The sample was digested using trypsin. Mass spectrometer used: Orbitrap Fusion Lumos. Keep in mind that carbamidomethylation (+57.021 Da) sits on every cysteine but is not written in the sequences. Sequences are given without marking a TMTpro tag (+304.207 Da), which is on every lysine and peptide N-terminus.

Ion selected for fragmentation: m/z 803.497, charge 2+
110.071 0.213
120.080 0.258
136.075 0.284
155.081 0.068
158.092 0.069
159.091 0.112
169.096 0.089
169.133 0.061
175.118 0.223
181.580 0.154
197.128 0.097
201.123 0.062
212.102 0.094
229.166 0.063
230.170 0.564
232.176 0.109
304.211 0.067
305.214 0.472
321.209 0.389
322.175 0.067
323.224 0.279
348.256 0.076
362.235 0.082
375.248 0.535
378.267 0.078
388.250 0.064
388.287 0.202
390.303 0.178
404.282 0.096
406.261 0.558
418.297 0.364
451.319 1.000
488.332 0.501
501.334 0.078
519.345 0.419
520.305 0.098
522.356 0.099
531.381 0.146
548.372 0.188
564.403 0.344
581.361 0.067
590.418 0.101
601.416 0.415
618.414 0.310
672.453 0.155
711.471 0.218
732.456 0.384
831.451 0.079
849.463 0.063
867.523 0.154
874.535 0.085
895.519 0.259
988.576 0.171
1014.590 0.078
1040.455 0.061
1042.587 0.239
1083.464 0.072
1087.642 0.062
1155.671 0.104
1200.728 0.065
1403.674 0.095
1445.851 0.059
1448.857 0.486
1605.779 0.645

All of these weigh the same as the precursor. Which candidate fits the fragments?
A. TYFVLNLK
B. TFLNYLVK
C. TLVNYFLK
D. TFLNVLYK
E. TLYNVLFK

Candidate C. The counts of b and y ions that match are 7 for A, 4 for B, 14 for C, 4 for D and 8 for E.

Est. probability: 99%
Annotated peaks:
- y1, 451.319
- b1, 406.261
- intact tag, 305.214
- b2, 519.345
- b4, 732.456
- y2, 564.403
- b3, 618.414
- Y immonium, 136.075
- b5, 895.519
- F immonium, 120.080
- b6, 1042.587
- y3, 711.471
- y5, 988.576
- a5, 867.523
- b7, 1155.671
- a3, 590.418
- y4, 874.535
- a6, 1014.590
- a1, 378.267
- b2-H2O, 501.334
- y7, 1200.728
- y6, 1087.642